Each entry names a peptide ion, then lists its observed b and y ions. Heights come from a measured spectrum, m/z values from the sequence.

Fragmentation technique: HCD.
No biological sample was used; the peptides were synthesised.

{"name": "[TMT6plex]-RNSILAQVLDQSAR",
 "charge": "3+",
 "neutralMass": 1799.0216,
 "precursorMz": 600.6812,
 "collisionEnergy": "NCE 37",
 "data": [[175.119, 38, "y1"], [193.639, 2, "b1 2+"], [246.156, 3, "y2"], [250.661, 5, "b2 2+"], [294.177, 19, "b3 2+"], [333.188, 9, "y3"], [350.719, 21, "b4 2+"], [407.261, 38, "b5 2+"], [442.779, 33, "b6 2+"], [461.247, 76, "y4"], [506.809, 100, "b7 2+"], [556.343, 43, "b8 2+"], [576.274, 48, "y5"], [587.346, 5, "b3"], [612.885, 12, "b9 2+"], [670.398, 47, "b10 2+"], [689.358, 62, "y6"], [700.430, 12, "b4"], [734.428, 7, "b11 2+"], [777.944, 3, "b12 2+"], [788.426, 33, "y7"], [884.552, 14, "b6"], [916.485, 16, "y8"], [987.522, 19, "y9"], [1012.610, 12, "b7"], [1100.606, 5, "y10"], [1213.690, 2, "y11"]]}

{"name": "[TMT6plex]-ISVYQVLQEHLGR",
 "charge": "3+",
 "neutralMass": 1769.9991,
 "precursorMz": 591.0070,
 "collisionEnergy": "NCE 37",
 "data": [[175.119, 9, "y1"], [232.140, 14, "y2"], [241.645, 7, "y4 2+"], [306.167, 1, "y5 2+"], [343.254, 9, "b1"], [345.224, 14, "y3"], [370.196, 2, "y6 2+"], [426.738, 9, "y7 2+"], [430.286, 20, "b2"], [476.272, 2, "y8 2+"], [482.283, 33, "y4"], [529.355, 100, "b3"], [611.326, 36, "y5"], [692.418, 68, "b4"], [739.385, 61, "y6"], [820.477, 82, "b5"], [852.469, 61, "y7"], [919.545, 28, "b6"], [951.537, 23, "y8"], [1032.629, 6, "b7"], [1079.596, 6, "y9"], [1160.688, 2, "b8"], [1242.659, 1, "y10"], [1289.730, 2, "b9"]]}

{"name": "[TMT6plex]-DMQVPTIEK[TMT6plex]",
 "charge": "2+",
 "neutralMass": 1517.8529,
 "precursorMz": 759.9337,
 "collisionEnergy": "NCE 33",
 "data": [[345.197, 19, "b1"], [376.276, 21, "y1"], [408.755, 1, "y5 2+"], [476.238, 14, "b2"], [505.318, 14, "y2"], [604.296, 70, "b3"], [618.402, 7, "y3"], [703.365, 62, "b4"], [719.450, 5, "y4"], [800.417, 2, "b5"], [816.503, 100, "y5"], [901.465, 5, "b6"], [915.571, 12, "y6"], [1014.549, 5, "b7"], [1043.630, 5, "y7"], [1143.592, 7, "b8"], [1174.670, 7, "y8"]]}

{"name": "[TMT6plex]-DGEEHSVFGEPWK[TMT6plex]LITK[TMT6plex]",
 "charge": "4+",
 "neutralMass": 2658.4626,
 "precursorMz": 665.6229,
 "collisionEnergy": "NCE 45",
 "data": [[345.197, 12, "b1"], [376.276, 19, "y1"], [399.185, 69, "b5 2+"], [402.219, 8, "b2"], [442.701, 42, "b6 2+"], [477.323, 27, "y2"], [492.235, 2, "b7 2+"], [530.878, 7, "y5 2+"], [531.261, 51, "b3"], [590.407, 18, "y3"], [623.918, 7, "y6 2+"], [660.304, 100, "b4"], [672.444, 28, "y7 2+"], [703.492, 15, "y4"], [765.476, 7, "y9 2+"], [797.363, 5, "b5"], [839.011, 5, "y10 2+"], [884.395, 3, "b6"], [888.545, 1, "y11 2+"], [932.061, 1, "y12 2+"], [983.463, 1, "b7"], [1060.749, 2, "y5"]]}

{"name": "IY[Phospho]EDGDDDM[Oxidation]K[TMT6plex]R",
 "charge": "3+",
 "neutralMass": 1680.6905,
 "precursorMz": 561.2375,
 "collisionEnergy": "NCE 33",
 "data": [[175.119, 11, "y1"], [340.210, 18, "y3 2+"], [357.121, 60, "b2"], [397.723, 19, "y4 2+"], [455.237, 27, "y5 2+"], [486.164, 12, "b3"], [512.750, 5, "y6 2+"], [541.261, 49, "y7 2+"], [598.774, 45, "y8 2+"], [601.191, 6, "b4"], [663.296, 91, "y9 2+"], [784.810, 100, "y10 2+"]]}

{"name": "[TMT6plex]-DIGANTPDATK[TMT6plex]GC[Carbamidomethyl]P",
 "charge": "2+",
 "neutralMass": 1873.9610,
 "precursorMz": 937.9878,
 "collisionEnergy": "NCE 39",
 "data": [[116.071, 2, "y1"], [276.101, 2, "y2"], [345.197, 100, "b1"], [458.281, 23, "b2"], [515.303, 28, "b3"], [586.340, 21, "b4"], [690.381, 15, "y4"], [700.383, 32, "b5"], [771.930, 6, "b11 2+"], [791.428, 10, "y5"], [800.441, 6, "b12 2+"], [801.430, 18, "b6"], [862.465, 17, "y6"], [880.456, 6, "b13 2+"], [977.492, 5, "y7"], [1013.510, 16, "b8"], [1074.545, 16, "y8"], [1084.547, 4, "b9"], [1175.593, 4, "y9"], [1185.595, 3, "b10"], [1289.636, 3, "y10"], [1417.694, 1, "y12"], [1530.778, 2, "y13"]]}

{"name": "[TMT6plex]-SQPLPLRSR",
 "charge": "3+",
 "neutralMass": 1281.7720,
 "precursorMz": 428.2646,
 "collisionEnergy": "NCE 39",
 "data": [[175.119, 18, "y1"], [262.151, 4, "y2"], [314.698, 12, "y5 2+"], [317.202, 7, "b1"], [418.252, 2, "y3"], [419.767, 8, "y7 2+"], [445.261, 100, "b2"], [483.796, 2, "y8 2+"], [511.321, 2, "b7 2+"], [531.336, 2, "y4"], [542.314, 2, "b3"], [628.389, 19, "y5"], [655.398, 6, "b4"], [741.473, 1, "y6"], [838.526, 3, "y7"]]}

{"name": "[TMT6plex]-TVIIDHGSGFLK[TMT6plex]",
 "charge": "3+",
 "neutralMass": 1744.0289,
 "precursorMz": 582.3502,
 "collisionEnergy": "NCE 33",
 "data": [[331.218, 6, "b1"], [376.276, 56, "y1"], [430.286, 13, "b2"], [454.774, 54, "b6 2+"], [483.285, 48, "b7 2+"], [487.785, 27, "y7 2+"], [489.360, 40, "y2"], [526.801, 28, "b8 2+"], [543.370, 31, "b3"], [545.298, 10, "y8 2+"], [555.311, 26, "b9 2+"], [628.845, 22, "b10 2+"], [636.428, 15, "y3"], [656.454, 16, "b4"], [685.388, 7, "b11 2+"], [693.450, 38, "y4"], [771.481, 100, "b5"], [780.482, 40, "y5"], [837.503, 76, "y6"], [1089.589, 5, "y8"]]}